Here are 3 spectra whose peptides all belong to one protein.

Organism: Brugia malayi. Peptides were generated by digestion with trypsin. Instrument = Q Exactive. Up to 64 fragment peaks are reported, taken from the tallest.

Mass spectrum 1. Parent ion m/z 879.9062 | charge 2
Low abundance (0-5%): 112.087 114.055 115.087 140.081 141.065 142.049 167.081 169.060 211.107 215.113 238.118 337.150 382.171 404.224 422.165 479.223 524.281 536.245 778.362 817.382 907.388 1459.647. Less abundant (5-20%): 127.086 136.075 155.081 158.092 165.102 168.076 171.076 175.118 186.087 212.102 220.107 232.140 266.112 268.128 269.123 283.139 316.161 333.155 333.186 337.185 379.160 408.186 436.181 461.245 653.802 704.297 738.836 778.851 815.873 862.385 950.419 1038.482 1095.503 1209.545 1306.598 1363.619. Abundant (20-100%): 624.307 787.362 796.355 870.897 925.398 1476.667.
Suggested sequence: QGPP[Oxidation]GPNGLEGDYGATGR, 90%
Ion assignments: Imm-R-NH3 = 112.087; GP-CO internal = 127.086; Imm-Y = 136.075; GP internal = 155.081; a(2) = 158.092; b(2)-H2O = 168.076; b(2)-NH3 = 169.060; P[Oxidation]G internal = 171.076; y(1) = 175.118; b(2) = 186.087; PP[Oxidation] internal = 211.107; PN internal = 212.102; y(2)-NH3 = 215.113; y(2) = 232.140; b(3)-NH3 = 266.112; GPP[Oxidation] internal = 268.128; GPN internal = 269.123; b(3) = 283.139; y(3)-NH3 = 316.161; y(3) = 333.186; b(4)-NH3 = 379.160; P[Oxidation]GPN internal = 382.171; y(4) = 404.224; b(5)-NH3 = 436.181; y(5) = 461.245; PP[Oxidation]GPN internal = 479.223; PP[Oxidation]GPNG internal = 536.245; y(6) = 624.307; y(13) 2+ = 653.802; b(8)-NH3 = 704.297; y(15) 2+ = 738.836; y(16)-NH3 2+ = 778.851; y(16) 2+ = 787.362; y(8) = 796.355; y(17) 2+ = 815.873; b(9)-NH3 = 817.382; prec-H2O 2+ = 870.897; y(9)-H2O = 907.388; y(9) = 925.398; y(10) = 1038.482; y(11) = 1095.503; y(12) = 1209.545; y(13) = 1306.598; y(14) = 1363.619; y(15)-NH3 = 1459.647; y(15) = 1476.667

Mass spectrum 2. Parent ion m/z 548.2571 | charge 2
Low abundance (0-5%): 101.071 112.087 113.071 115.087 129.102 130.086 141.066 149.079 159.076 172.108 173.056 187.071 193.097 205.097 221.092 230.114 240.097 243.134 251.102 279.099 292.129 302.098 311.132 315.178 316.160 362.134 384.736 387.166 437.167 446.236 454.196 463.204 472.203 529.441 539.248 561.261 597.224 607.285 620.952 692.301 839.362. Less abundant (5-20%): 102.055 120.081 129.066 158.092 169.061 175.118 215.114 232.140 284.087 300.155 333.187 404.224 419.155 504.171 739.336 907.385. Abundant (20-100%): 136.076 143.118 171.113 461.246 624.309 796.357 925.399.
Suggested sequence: GLEGDYGATGR, 99%
Ion assignments: GA-CO internal = 101.071; Imm-E = 102.055; Imm-R-NH3 = 112.087; GA internal = 129.066; Imm-Y = 136.076; TG-H2O internal = 141.066; a(2) = 143.118; y(1)-NH3 = 158.092; TG internal = 159.076; EG-H2O internal = 169.061; b(2) = 171.113; GD internal = 173.056; y(1) = 175.118; EG internal = 187.071; YG-CO internal = 193.097; y(2)-NH3 = 215.114; YG internal = 221.092; GAT internal = 230.114; y(2) = 232.140; LE internal = 243.134; DY-CO internal = 251.102; DY internal = 279.099; EGD-H2O internal = 284.087; YGA internal = 292.129; b(3) = 300.155; EGD internal = 302.098; y(3)-H2O = 315.178; y(3)-NH3 = 316.160; y(3) = 333.187; y(4) = 404.224; b(5)-H2O = 454.196; y(5) = 461.246; y(9) 2+ = 463.204; b(5) = 472.203; prec-H2O 2+ = 539.248; y(6)-NH3 = 607.285; y(6) = 624.309; y(7) = 739.336; y(8) = 796.357; y(9)-H2O = 907.385; y(9) = 925.399

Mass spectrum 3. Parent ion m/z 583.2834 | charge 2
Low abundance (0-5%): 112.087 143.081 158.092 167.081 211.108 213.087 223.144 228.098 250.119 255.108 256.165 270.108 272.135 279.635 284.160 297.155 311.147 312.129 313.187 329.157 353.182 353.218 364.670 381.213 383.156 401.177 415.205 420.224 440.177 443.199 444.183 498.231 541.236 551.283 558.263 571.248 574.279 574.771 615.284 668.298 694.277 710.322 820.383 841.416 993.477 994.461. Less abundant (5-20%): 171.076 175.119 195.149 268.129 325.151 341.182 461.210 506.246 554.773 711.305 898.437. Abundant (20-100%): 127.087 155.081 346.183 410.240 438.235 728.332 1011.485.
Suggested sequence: GPP[Oxidation]GLP[Oxidation]GPDGNR, 90%
Ion assignments: Imm-R-NH3 = 112.087; a(2) = 127.087; P[Oxidation]G-CO internal = 143.081; b(2) = 155.081; y(1)-NH3 = 158.092; P[Oxidation]G internal = 171.076; y(1) = 175.119; PP[Oxidation] internal = 211.108; PD internal = 213.087; b(3)-H2O = 250.119; b(3) = 268.129; GPD internal = 270.108; y(2)-NH3 = 272.135; P[Oxidation]GL internal = 284.160; a(4) = 297.155; b(4) = 325.151; y(3)-NH3 = 329.157; GLP[Oxidation]G internal = 341.182; y(3) = 346.183; y(7) 2+ = 364.670; PP[Oxidation]GL internal = 381.213; P[Oxidation]GPD internal = 383.156; a(5) = 410.240; b(5)-H2O = 420.224; b(5) = 438.235; P[Oxidation]GPDG internal = 440.177; y(4)-H2O = 443.199; y(4)-NH3 = 444.183; y(4) = 461.210; y(10) 2+ = 506.246; y(5)-NH3 = 541.236; b(6) = 551.283; y(11) 2+ = 554.773; y(5) = 558.263; prec-H2O 2+ = 574.279; prec-NH3 2+ = 574.771; y(6) = 615.284; y(7)-H2O = 710.322; y(7)-NH3 = 711.305; y(7) = 728.332; b(9) = 820.383; y(8) = 841.416; y(9) = 898.437; y(10)-H2O = 993.477; y(10)-NH3 = 994.461; y(10) = 1011.485

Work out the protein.
Bm9021 (Bm1_13015, A0A0J9XNX4).

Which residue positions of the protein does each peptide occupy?
QGPPGPNGLEGDYGATGR (148-165), GLEGDYGATGR (155-165), GPPGLPGPDGNR (223-234).

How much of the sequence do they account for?
The peptides cover 30 of the 291 residues, i.e. 10%.